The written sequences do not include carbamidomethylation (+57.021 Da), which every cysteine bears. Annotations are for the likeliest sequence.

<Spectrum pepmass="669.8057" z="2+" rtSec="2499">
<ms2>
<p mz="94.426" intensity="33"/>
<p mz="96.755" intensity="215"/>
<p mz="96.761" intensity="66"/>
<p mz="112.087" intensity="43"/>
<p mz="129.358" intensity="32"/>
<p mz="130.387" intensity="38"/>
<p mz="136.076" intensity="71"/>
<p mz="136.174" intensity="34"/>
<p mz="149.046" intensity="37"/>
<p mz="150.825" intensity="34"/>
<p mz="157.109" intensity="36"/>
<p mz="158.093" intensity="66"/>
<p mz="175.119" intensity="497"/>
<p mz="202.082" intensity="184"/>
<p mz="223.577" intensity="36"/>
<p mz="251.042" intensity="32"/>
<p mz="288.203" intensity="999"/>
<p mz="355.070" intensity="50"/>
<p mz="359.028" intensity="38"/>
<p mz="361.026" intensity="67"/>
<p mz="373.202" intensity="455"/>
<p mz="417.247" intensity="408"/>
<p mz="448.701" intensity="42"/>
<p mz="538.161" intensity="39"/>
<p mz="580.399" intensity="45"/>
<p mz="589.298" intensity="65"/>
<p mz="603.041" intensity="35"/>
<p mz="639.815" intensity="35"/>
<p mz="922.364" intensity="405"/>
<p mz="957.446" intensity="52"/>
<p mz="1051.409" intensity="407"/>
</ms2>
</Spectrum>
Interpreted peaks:
- y(1)+ +R, 175.119
- y(2)+ +I, 288.203
- y(3)+ +E, 417.247
- y(5)+ +GD, 589.298
- y(6)++ +R, 373.202
- b(2)+ +SN, 202.082
- b(8)+, 922.364
- b(9)+ +E, 1051.409
- y(1)-H2O+, 157.109
- y(1)-NH3+, 158.093
- y(8)-NH3+, 957.446
- imm. R-NH3, 112.087
- imm. Y, 136.076
Leading candidate: SNYNDRGDEIR
How sure: very strong
Precursor mass error: +0.6 ppm
Cleavages seen: 6 of 10
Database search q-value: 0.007
Precursor neutral mass: 1337.597 Da

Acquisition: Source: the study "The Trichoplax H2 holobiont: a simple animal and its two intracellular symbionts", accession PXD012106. This one is from Trichoplax sp. H2. The sample: material: whole animals. The digestion used trypsin. Measured on Q Exactive (HCD).